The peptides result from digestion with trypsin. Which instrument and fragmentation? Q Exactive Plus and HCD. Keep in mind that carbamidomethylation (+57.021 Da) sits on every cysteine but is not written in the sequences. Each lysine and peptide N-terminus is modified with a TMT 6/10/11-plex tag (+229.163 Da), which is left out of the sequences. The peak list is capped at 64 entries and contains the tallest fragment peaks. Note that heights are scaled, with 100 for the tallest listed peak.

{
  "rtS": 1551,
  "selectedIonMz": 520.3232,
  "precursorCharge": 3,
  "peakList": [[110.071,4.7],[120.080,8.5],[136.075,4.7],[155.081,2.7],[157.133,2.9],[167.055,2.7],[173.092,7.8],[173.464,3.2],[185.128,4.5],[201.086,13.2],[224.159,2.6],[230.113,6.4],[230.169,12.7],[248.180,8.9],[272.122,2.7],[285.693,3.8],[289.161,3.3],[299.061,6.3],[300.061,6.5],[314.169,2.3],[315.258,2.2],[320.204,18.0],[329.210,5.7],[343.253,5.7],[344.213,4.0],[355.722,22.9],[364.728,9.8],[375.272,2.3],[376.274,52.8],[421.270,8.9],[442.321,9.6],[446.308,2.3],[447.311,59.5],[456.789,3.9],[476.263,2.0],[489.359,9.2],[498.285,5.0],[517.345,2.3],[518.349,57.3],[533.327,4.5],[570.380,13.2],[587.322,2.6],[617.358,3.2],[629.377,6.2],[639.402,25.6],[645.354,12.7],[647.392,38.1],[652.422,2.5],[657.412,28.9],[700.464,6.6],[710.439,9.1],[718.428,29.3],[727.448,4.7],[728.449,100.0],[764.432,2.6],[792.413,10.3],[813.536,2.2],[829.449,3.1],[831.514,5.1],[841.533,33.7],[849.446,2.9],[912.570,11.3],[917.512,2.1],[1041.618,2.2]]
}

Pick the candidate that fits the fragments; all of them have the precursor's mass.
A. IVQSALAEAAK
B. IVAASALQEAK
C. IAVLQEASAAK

Answer: A

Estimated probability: 99%
Explained peaks: internal AL-CO = 157.133 | internal AE-CO = 173.092 | internal AL = 185.128 | internal AE = 201.086 | y2 2+ = 224.159 | intact tag = 230.169 | internal AEA = 272.122 | internal LAE = 314.169 | a1 = 315.258 | b1 = 343.253 | y1 = 376.274 | b2 = 442.321 | y2 = 447.311 | y3 = 518.349 | b3 = 570.380 | y4-H2O = 629.377 | b4-H2O = 639.402 | y4 = 647.392 | b4 = 657.412 | b5-H2O = 710.439 | y5 = 718.428 | b5 = 728.449 | a6 = 813.536 | y6 = 831.514 | b6 = 841.533 | b7 = 912.570 | b8 = 1041.618